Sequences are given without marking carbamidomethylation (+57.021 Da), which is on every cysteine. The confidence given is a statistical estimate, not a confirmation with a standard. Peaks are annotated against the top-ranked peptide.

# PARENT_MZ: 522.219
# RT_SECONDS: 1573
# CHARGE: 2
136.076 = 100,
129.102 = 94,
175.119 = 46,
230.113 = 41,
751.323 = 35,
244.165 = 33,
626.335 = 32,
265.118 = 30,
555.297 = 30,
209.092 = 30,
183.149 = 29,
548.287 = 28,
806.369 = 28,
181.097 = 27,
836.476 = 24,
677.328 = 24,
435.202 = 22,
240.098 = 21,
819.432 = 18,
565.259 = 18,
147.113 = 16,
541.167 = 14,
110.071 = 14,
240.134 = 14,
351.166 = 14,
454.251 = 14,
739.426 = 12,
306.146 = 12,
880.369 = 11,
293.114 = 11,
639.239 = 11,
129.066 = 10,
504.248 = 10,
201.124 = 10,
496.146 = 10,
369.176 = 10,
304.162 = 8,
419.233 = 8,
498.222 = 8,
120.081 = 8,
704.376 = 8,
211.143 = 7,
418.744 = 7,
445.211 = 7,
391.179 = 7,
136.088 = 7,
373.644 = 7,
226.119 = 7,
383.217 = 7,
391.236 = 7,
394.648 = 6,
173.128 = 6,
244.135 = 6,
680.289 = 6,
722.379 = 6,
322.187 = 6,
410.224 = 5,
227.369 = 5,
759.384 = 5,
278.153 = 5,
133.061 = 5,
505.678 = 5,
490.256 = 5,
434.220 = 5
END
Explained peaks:
136.076,imm. Y
175.119,y1+
265.118,a2+
293.114,b2+
434.220,y3+
565.259,y4+
680.289,y5+
751.323,y6+
880.369,y7+
Likeliest peptide: YEADMCVR (prob. 99%)
Modified residues: only the fixed ones | Calculated monoisotopic mass: 1042.4212 Da | Cleavages seen: 6 of 7 | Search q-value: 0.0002 | Organism: Homo sapiens | Observed mass: 1042.423 Da

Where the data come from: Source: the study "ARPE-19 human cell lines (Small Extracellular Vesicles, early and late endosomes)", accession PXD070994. Taxon: Homo sapiens. Conditions of this sample: strain: ARPE-19; material: late endosomes; genotype: wild type. Protease used: trypsin. Instrument | Q Exactive HF.